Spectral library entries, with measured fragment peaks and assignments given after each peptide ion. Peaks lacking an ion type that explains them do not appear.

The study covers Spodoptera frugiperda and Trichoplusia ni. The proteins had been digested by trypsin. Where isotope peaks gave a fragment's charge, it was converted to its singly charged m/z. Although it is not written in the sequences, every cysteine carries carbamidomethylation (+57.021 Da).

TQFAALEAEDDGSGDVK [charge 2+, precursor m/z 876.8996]
120.081	10	imm(F)
129.102	6	y1-H2O
130.086	4	y1-NH3
147.113	8	y1
157.134	3	int AL-CO
185.129	4	int AL
191.118	5	int FA-CO
202.119	5	a2
212.103	9	b2-H2O
213.087	4	b2-NH3
219.113	13	int FA
230.113	100	b2
243.133	4	int LE
246.181	19	y2
276.134	4	int QF
290.150	18	int FAA
314.171	4	int ALE
317.109	3	int DGSG
347.171	4	int QFA
359.171	4	b3-H2O
361.208	4	y3
377.182	29	b3
418.231	8	y4
430.208	4	b4-H2O
431.195	3	b4-NH3
448.219	9	b4
501.246	5	b5-H2O
502.233	4	b5-NH3
505.262	6	y5
519.256	6	b5
562.283	32	y6
677.310	18	y7
792.336	15	y8
903.369	3	y9-H2O
921.379	12	y9
992.416	27	y10
1103.448	9	y11-H2O
1121.459	23	y11
1234.543	19	y12
1305.581	15	y13
1376.617	11	y14
1523.688	10	y15
ID confidence: 99%

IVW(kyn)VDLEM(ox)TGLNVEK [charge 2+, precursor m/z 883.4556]
129.102	10	y1-H2O
130.086	6	y1-NH3
147.113	12	y1
185.165	100	a2
201.123	5	int DL-CO
213.160	91	b2
214.119	4	int NV
229.118	6	int DL
258.145	13	y2-H2O
262.155	25	int VW(kyn)-CO
276.155	15	y2
277.085	3	int EM(ox)
285.155	3	int GLN
290.150	34	int VW(kyn)
328.186	5	int VDL
358.162	4	int DLE
375.224	10	y3
403.234	24	b3
405.176	10	int W(kyn)VD
472.241	6	y4-NH3
489.267	23	y4
602.353	7	y5
659.373	18	y6
760.419	13	y7
843.457	13	y8-CH4SO
907.453	13	y8
972.499	13	y9-CH4SO
1018.483	5	y9-H2O
1036.497	13	y9
1085.584	11	y10-CH4SO
1149.581	9	y10
1200.610	30	y11-CH4SO
1246.594	3	y11-H2O
1264.610	23	y11
1299.676	12	y12-CH4SO
1363.677	9	y12
1489.752	3	y13-CH4SO
ID confidence: 90%